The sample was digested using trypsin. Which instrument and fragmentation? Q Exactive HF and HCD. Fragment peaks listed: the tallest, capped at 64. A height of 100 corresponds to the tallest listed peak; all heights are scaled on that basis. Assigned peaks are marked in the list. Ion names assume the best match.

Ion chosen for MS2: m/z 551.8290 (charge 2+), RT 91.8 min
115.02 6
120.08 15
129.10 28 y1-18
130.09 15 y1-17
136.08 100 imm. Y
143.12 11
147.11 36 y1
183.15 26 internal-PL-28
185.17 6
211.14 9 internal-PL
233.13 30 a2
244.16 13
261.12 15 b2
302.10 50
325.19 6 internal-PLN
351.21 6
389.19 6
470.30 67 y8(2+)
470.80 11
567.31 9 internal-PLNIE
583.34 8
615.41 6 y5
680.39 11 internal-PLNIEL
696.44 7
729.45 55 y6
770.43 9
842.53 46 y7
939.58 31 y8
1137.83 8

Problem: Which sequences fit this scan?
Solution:
1. YPLNIELIK [almost certain, 99%]

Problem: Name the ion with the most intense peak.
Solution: Ion imm. Y is the peak at m/z 136.08: the immonium ion of tyrosine.